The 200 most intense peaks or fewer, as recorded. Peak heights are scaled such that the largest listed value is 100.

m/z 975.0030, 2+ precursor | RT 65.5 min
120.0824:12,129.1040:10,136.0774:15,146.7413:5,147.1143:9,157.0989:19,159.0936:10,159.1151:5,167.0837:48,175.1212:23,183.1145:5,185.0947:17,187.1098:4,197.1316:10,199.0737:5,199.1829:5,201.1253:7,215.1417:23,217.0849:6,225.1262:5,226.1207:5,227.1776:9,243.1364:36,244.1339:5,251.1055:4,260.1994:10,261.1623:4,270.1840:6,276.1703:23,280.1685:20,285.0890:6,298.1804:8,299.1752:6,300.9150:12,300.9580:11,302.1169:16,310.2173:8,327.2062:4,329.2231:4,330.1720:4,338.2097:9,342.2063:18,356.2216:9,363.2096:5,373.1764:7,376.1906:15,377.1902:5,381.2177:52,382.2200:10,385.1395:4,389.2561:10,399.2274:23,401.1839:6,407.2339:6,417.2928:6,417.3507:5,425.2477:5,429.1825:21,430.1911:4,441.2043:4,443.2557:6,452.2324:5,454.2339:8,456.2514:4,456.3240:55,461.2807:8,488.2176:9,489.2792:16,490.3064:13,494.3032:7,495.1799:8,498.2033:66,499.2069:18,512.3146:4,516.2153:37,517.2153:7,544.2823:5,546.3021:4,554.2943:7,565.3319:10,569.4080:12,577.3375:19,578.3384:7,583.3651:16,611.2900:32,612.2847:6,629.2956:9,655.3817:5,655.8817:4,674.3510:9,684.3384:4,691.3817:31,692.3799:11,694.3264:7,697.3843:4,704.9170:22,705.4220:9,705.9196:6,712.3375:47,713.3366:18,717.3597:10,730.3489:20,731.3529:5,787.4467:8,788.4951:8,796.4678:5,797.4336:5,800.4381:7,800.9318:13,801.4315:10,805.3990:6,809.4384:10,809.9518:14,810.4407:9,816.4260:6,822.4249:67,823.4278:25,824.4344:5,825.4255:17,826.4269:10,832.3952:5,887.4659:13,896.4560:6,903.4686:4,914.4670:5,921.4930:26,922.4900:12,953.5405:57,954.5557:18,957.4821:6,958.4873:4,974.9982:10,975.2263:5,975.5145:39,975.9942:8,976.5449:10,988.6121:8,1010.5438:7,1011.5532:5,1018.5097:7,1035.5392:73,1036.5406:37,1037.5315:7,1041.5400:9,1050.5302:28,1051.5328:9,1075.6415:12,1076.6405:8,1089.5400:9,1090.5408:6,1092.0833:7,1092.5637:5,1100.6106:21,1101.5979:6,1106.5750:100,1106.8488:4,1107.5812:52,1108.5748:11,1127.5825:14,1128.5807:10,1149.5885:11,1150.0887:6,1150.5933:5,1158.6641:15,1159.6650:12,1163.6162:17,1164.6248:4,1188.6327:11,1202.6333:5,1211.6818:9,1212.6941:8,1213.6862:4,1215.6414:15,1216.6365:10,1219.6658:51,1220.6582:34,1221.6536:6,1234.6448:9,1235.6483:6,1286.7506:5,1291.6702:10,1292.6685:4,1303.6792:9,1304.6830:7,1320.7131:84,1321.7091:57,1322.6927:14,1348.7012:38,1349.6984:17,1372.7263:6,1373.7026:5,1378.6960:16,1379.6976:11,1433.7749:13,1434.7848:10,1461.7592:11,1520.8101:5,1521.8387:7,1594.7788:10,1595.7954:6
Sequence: [Gln->pyro-Glu]-QGYPSLTLANVMNSTLTR
How sure: 0.99
Mods: cyclisation to pyroglutamate on the N-terminus
Calculated monoisotopic mass: 1947.9724 Da
Precursor mass error: +9.8 ppm
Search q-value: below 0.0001
Assignments:
immonium Y	136.0774
int(PS-CO)	157.0989
int(PS-H2O)	167.0837
y1	175.1212
int(SL-H2O)	183.1145
int(PS)	185.0947
int(LT-H2O)	197.1316
int(SL)	201.1253
int(LT)	215.1417
y2	276.1703
int(PSL-H2O)	280.1685
int(PSL)	298.1804
int(LAN)	299.1752
y3	389.2561
int(PSLT)	399.2274
a4	401.1839
b4	429.1825
a5	488.2176
y4	490.3064
b5-H2O	498.2033
b5-H2O 13C	499.2069
int(PSLTL)	512.3146
b5	516.2153
b5 13C	517.2153
y5	577.3375
y5 13C	578.3384
b6-H2O	611.2900
b6	629.2956
y6-NH3	674.3510
y6	691.3817
y6 13C	692.3799
b7-H2O	712.3375
b7-H2O 13C	713.3366
b7	730.3489
b7 13C	731.3529
y15-H2O++	800.4381
y15-NH3++	800.9318
y15-NH3++ 13C	801.4315
y7-NH3	805.3990
y15++	809.4384
y7	822.4249
y7 13C	823.4278
y7 13C2	824.4344
b8-H2O	825.4255
b8-H2O 13C	826.4269
b9-H2O	896.4560
b9	914.4670
y8	921.4930
y8 13C	922.4900
y9-NH3	1018.5097
y9	1035.5392
y9 13C	1036.5406
y10-NH3	1089.5400
y10-NH3 13C	1090.5408
y10	1106.5750
y10 13C	1107.5812
y10 13C2	1108.5748
b11	1127.5825
b11 13C	1128.5807
y11-NH3	1202.6333
y11	1219.6658
y12-NH3	1303.6792
y12-NH3 13C	1304.6830
y12	1320.7131
y12 13C	1321.7091
Probably mixed in: ILDFLGGAIYAVNGEIER (2+, m/z 975.53): b2 227.1776, b3 342.2063, b4 489.2792, y6 717.3597, b8 787.4467, y7 816.4260, y8 887.4659, y9 1050.5302, y10 1163.6162, y13 1348.7012

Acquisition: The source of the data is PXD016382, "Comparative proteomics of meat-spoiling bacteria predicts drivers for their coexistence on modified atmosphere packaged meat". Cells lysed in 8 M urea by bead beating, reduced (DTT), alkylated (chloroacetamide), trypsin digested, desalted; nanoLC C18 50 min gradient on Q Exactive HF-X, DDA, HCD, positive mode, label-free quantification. Sample conditions: material: bacterial cells; medium: meat simulation medium; time: exponential growth phase. Cleaved with trypsin. Acquisition details: instrument Q Exactive HF-X, fragmentation HCD.